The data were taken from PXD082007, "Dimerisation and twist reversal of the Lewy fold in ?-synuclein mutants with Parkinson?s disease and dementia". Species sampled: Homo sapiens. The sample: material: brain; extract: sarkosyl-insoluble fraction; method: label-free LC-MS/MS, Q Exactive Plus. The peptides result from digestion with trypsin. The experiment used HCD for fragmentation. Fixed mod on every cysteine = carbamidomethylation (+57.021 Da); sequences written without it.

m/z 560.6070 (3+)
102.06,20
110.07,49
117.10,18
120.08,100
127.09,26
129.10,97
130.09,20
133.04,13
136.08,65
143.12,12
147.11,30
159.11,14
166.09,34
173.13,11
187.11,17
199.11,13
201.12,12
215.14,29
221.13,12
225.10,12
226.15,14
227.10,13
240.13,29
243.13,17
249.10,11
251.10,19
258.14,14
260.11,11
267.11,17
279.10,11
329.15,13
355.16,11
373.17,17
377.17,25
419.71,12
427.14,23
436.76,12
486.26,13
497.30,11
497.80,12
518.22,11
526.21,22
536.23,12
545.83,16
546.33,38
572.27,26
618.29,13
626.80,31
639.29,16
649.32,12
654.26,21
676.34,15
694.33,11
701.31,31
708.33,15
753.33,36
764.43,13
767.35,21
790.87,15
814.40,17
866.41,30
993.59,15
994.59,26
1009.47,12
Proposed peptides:
- VCEHLNLLEKDYF | 99%
Formula: C76H114N18O23S | Theoretical neutral mass: 1678.8025 Da | Mass error: -2.0 ppm | Matched intensity: 44% | Cleavage: one end was not made by the enzyme | Residues whose order the peaks leave open: E3-H4, K10-D11
What each peak is: 102.06: E immonium; 110.07: H immonium; 120.08: F immonium; 133.04: C(cam) immonium; 136.08: Y immonium; 166.09: y1; 260.11: b2; 329.15: y2; 355.16: int EKD-18; 373.17: int EKD; 377.17: b6(2+); 427.14: int CEH; 486.26: int LEKD; 526.21: b4; 536.23: int EKDY; 572.27: y4; 639.29: b5; 676.34: b11(2+); 701.31: y5; 753.33: b6; 790.87: y12(2+); 814.40: y6; 866.41: b7